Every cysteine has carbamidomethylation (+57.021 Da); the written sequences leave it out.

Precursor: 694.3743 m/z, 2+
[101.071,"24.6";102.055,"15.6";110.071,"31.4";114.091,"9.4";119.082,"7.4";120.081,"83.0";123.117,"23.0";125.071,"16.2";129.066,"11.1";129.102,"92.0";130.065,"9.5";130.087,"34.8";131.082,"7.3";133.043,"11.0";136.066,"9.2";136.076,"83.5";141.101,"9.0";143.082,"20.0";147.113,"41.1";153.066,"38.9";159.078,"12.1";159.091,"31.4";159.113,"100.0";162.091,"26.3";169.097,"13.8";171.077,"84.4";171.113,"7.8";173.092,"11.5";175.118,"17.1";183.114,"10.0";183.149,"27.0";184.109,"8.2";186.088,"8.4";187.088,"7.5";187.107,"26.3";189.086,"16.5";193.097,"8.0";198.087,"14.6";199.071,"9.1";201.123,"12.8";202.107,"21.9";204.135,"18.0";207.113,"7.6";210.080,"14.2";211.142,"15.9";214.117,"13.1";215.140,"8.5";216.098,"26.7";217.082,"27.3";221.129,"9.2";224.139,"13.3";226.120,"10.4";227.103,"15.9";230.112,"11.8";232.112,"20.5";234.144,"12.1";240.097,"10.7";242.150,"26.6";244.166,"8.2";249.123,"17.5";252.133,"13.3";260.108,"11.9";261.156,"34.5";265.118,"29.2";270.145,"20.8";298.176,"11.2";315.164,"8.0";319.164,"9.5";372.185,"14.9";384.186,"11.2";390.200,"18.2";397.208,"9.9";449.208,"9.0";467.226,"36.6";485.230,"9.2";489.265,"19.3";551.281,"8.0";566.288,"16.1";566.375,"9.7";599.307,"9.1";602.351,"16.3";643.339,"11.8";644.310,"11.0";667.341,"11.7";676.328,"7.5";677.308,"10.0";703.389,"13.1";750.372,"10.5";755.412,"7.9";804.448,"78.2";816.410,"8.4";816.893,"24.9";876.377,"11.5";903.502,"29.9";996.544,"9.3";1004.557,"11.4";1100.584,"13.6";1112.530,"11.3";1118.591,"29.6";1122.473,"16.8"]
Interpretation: [Acetyl]-AGVNTVTTLVENK
Match confidence: 0.85
Calculated monoisotopic mass: 1386.7355 Da
Precursor mass error: -1.0 ppm
Intensity explained: 38%
Measured neutral mass: 1386.734 Da
Peak identities:
imm. E	102.055
y1-H2O	129.102
y1-NH3	130.087
a2	143.082
y1	147.113
b2-H2O	153.066
b2	171.077
a3	242.150
b3-H2O	252.133
y2	261.156
b3	270.145
int. VNT	315.164
y3-H2O	372.185
b4	384.186
y3	390.200
b5-H2O	467.226
b5	485.230
y4	489.265
b6-H2O	566.288
y5	602.351
b7-H2O	667.341
y6	703.389
y7	804.448
y8	903.502
y9	1004.557
y10-H2O	1100.584
y10	1118.591

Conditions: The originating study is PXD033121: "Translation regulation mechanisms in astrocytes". Source organism: Mus musculus. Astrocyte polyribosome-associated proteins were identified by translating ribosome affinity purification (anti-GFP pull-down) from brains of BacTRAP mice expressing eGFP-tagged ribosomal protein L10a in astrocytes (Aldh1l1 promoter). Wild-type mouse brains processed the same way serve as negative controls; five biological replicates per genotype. Proteolysis: trypsin. Instrument: Q Exactive HF; fragmentation: HCD.